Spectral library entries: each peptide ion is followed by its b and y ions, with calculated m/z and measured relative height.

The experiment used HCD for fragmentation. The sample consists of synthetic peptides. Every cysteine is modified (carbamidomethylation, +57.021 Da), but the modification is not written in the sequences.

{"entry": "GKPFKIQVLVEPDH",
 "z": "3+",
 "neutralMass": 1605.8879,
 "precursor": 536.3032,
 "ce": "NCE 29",
 "moz": [156.077, 186.124, 271.104, 368.156, 430.245, 449.779, 497.199, 589.332, 596.267, 662.867, 709.352, 711.393, 726.417, 808.420, 898.551, 936.479, 1049.563, 1177.658],
 "int": [68, 52, 5, 50, 2, 2, 15, 18, 20, 11, 19, 100, 4, 8, 3, 12, 13, 3],
 "annotation": ["y_1", "b_2", "y_2", "y_3", "b_4", "b_8^2", "y_4", "y_10^2", "y_5", "y_11^2", "y_6", "y_12^2", "b_13^2", "y_7", "b_8", "y_8", "y_9", "y_10"]}

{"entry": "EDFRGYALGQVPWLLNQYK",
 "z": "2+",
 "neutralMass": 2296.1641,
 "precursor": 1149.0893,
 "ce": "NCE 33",
 "moz": [147.113, 310.176, 438.235, 548.246, 552.278, 569.270, 605.268, 618.804, 665.362, 667.330, 760.370, 768.331, 778.446, 816.912, 839.368, 873.454, 930.476, 952.452, 964.525, 994.505, 1009.474, 1027.055, 1061.578, 1076.036, 1084.568, 1137.532, 1160.646, 1236.601, 1333.654, 1345.726, 1458.810, 1519.733, 1529.848, 1632.817, 1745.901, 1859.944],
 "int": [9, 37, 16, 8, 55, 7, 3, 7, 37, 8, 8, 6, 26, 8, 11, 5, 1, 18, 22, 6, 8, 66, 86, 3, 4, 32, 8, 100, 3, 6, 3, 12, 2, 9, 8, 1],
 "annotation": ["y_1", "y_2", "y_3", "b_4", "y_4", "b_10^2", "b_5", "b_11^2", "y_5", "b_12^2", "b_13^2", "b_6", "y_6", "b_14^2", "b_7", "b_15^2", "b_16^2", "b_8", "y_7", "b_17^2", "b_9", "y_17^2", "y_8", "b_18^2", "y_18^2", "b_10", "y_9", "b_11", "b_12", "y_11", "y_12", "b_13", "y_13", "b_14", "b_15", "b_16"]}

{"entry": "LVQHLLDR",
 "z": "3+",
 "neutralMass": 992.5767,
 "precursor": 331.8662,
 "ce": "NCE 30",
 "moz": [175.119, 213.160, 290.146, 327.190, 341.218, 391.219, 403.230, 440.754, 478.277, 516.314, 653.373, 781.432],
 "int": [64, 3, 17, 71, 1, 4, 65, 7, 2, 100, 68, 5],
 "annotation": ["y_1", "b_2", "y_2", "y_5^2", "b_3", "y_6^2", "y_3", "y_7^2", "b_4", "y_4", "y_5", "y_6"]}

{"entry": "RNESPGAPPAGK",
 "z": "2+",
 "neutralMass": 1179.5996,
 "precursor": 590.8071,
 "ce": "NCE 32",
 "moz": [147.113, 204.134, 356.672, 372.224, 400.194, 405.199, 453.725, 469.277, 487.226, 641.300, 694.388, 712.337, 781.420, 809.390, 977.480, 1034.501],
 "int": [6, 21, 4, 14, 5, 24, 4, 76, 6, 11, 4, 100, 4, 3, 20, 9],
 "annotation": ["y_1", "y_2", "b_7^2", "y_4", "b_3", "b_8^2", "b_9^2", "y_5", "b_4", "b_6", "y_8", "b_7", "y_9", "b_8", "b_10", "b_11"]}

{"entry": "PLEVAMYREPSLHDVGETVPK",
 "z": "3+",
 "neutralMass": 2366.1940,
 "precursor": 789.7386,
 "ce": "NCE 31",
 "moz": [147.113, 211.144, 244.166, 340.187, 343.234, 439.255, 444.282, 491.254, 510.292, 545.273, 630.346, 637.316, 639.838, 641.333, 729.414, 762.387, 819.901, 844.441, 863.942, 869.435, 897.946, 929.462, 960.497, 962.467, 964.980, 981.500, 1012.991, 1014.515, 1062.525, 1079.036, 1089.540, 1135.578, 1273.625, 1278.669, 1386.709, 1523.767],
 "int": [14, 32, 100, 40, 4, 10, 3, 6, 6, 7, 7, 2, 4, 3, 8, 7, 21, 9, 3, 10, 6, 6, 4, 12, 15, 5, 6, 11, 4, 15, 6, 6, 2, 2, 10, 2],
 "annotation": ["y_1", "b_2", "y_2", "b_3", "y_3", "b_4", "y_4", "y_9^2", "b_5", "b_9^2", "y_6", "b_11^2", "y_12^2", "b_6", "y_7", "b_13^2", "b_14^2", "y_8", "y_15^2", "b_15^2", "b_16^2", "y_16^2", "b_8", "b_17^2", "y_17^2", "y_9", "b_18^2", "y_18^2", "b_19^2", "y_19^2", "b_9", "y_20^2", "b_11", "y_12", "b_12", "b_13"]}

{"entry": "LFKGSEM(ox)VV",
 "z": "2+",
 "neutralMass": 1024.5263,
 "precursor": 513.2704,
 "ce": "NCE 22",
 "moz": [118.086, 217.155, 261.160, 364.190, 389.255, 405.197, 454.731, 533.308, 637.286, 662.351, 765.381, 809.386, 908.455, 912.450],
 "int": [28, 38, 23, 8, 5, 95, 100, 3, 5, 5, 31, 67, 36, 10],
 "annotation": ["y_1", "y_2", "b_2", "y_3", "b_3", "b_7^2", "b_8^2", "b_5", "y_6", "b_6", "y_7", "b_7", "b_8", "y_8"]}

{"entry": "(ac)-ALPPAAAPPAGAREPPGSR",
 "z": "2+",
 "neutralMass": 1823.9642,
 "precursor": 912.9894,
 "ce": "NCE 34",
 "moz": [175.119, 227.139, 262.151, 324.192, 416.225, 463.744, 492.282, 513.278, 563.319, 596.315, 631.834, 634.356, 642.321, 667.352, 751.397, 799.924, 856.466, 1183.658, 1191.623, 1262.660, 1312.701, 1501.787],
 "int": [20, 12, 2, 15, 4, 2, 6, 100, 7, 26, 7, 2, 5, 3, 7, 81, 4, 5, 15, 6, 18, 6],
 "annotation": ["y_1", "b_2", "y_2", "b_3", "y_4", "y_9^2", "b_5", "y_5", "b_6", "y_12^2", "y_13^2", "b_7", "y_6", "y_14^2", "y_16^2", "y_17^2", "y_18^2", "b_13", "y_12", "y_13", "b_14", "y_16"]}

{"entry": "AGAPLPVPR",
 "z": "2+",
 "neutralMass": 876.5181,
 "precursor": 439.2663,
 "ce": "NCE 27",
 "moz": [129.066, 200.103, 234.650, 272.172, 291.192, 297.156, 339.719, 375.237, 410.240, 468.293, 581.377, 678.430, 806.488],
 "int": [9, 7, 9, 4, 2, 4, 39, 4, 4, 100, 9, 39, 2],
 "annotation": ["b_2", "b_3", "y_4^2", "y_2", "y_5^2", "b_4", "y_6^2", "y_7^2", "b_5", "y_4", "y_5", "y_6", "y_8"]}

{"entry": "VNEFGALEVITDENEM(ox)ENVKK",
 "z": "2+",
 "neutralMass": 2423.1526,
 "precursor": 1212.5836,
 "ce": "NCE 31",
 "moz": [147.113, 214.119, 275.208, 343.161, 374.276, 488.319, 490.230, 547.251, 618.288, 731.372, 764.397, 847.401, 860.415, 893.440, 903.943, 939.462, 959.483, 967.972, 1007.483, 1041.507, 1106.028, 1136.525, 1251.552, 1352.600, 1465.684, 1564.752, 1693.795, 1806.879, 1877.916, 1934.938],
 "int": [7, 39, 24, 80, 7, 20, 8, 9, 43, 27, 16, 5, 45, 9, 8, 9, 29, 10, 18, 9, 10, 30, 34, 100, 85, 53, 46, 23, 5, 12],
 "annotation": ["y_1", "b_2", "y_2", "b_3", "y_3", "y_4", "b_4", "b_5", "b_6", "b_7", "y_6", "y_14^2", "b_8", "y_7", "y_15^2", "y_16^2", "b_9", "y_17^2", "y_8", "y_18^2", "y_19^2", "y_9", "y_10", "y_11", "y_12", "y_13", "y_14", "y_15", "y_16", "y_17"]}

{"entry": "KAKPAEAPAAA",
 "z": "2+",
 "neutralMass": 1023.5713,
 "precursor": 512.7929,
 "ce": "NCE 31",
 "moz": [161.092, 200.139, 328.234, 329.182, 348.706, 397.232, 400.219, 432.751, 468.269, 496.324, 625.367, 696.404, 793.457, 825.446, 864.494, 896.484, 935.531],
 "int": [32, 12, 12, 45, 9, 41, 9, 100, 93, 6, 12, 64, 4, 8, 39, 5, 5],
 "annotation": ["y_2", "b_2", "b_3", "y_4", "b_7^2", "b_8^2", "y_5", "b_9^2", "b_10^2", "b_5", "b_6", "b_7", "b_8", "y_9", "b_9", "y_10", "b_10"]}

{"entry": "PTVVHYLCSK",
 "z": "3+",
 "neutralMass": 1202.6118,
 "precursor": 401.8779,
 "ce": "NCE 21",
 "moz": [147.113, 199.108, 234.145, 267.655, 298.176, 335.665, 349.187, 394.175, 397.245, 404.195, 405.729, 453.729, 485.744, 503.263, 507.260, 534.303, 553.787, 670.323, 697.367, 807.382, 906.450],
 "int": [4, 6, 3, 28, 6, 7, 8, 12, 11, 23, 3, 22, 4, 31, 23, 15, 100, 39, 2, 12, 7],
 "annotation": ["y_1", "b_2", "y_2", "b_5^2", "b_3", "y_5^2", "b_6^2", "y_3", "b_4", "y_6^2", "b_7^2", "y_7^2", "b_8^2", "y_8^2", "y_4", "b_5", "y_9^2", "y_5", "b_6", "y_6", "y_7"]}

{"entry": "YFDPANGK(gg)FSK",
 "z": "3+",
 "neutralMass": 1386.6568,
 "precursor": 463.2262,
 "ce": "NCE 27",
 "moz": [147.113, 234.145, 311.139, 312.179, 340.690, 381.213, 397.711, 426.166, 433.230, 481.756, 523.219, 539.270, 594.256, 612.804, 623.351, 680.373, 708.299, 765.320, 794.416, 865.453, 962.505],
 "int": [12, 14, 17, 5, 6, 27, 3, 33, 2, 100, 18, 30, 12, 6, 11, 37, 1, 2, 40, 15, 10],
 "annotation": ["y_1", "y_2", "b_2", "y_4^2", "y_5^2", "y_3", "y_6^2", "b_3", "y_7^2", "y_8^2", "b_4", "y_9^2", "b_5", "y_10^2", "y_4", "y_5", "b_6", "b_7", "y_6", "y_7", "y_8"]}

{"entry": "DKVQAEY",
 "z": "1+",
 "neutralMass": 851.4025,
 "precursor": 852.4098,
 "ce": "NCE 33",
 "moz": [182.081, 244.129, 311.124, 343.198, 382.161, 471.256, 510.219, 542.293, 609.288, 671.336, 737.383],
 "int": [24, 100, 32, 100, 17, 66, 51, 63, 14, 58, 8],
 "annotation": ["y_1", "b_2", "y_2", "b_3", "y_3", "b_4", "y_4", "b_5", "y_5", "b_6", "y_6"]}

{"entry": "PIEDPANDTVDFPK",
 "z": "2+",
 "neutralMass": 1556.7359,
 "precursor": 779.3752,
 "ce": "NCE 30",
 "moz": [147.113, 211.144, 244.166, 340.187, 391.234, 455.214, 506.261, 552.266, 605.329, 609.786, 623.304, 674.307, 706.377, 737.346, 821.404, 852.373, 935.447, 953.421, 1006.484, 1052.490, 1103.537, 1167.516, 1218.564, 1314.585, 1347.606, 1460.690],
 "int": [5, 51, 35, 25, 18, 64, 13, 20, 5, 3, 4, 1, 12, 4, 7, 4, 11, 3, 9, 1, 100, 10, 29, 3, 43, 6],
 "annotation": ["y_1", "b_2", "y_2", "b_3", "y_3", "b_4", "y_4", "b_5", "y_5", "y_11^2", "b_6", "y_12^2", "y_6", "b_7", "y_7", "b_8", "y_8", "b_9", "y_9", "b_10", "y_10", "b_11", "y_11", "b_12", "y_12", "y_13"]}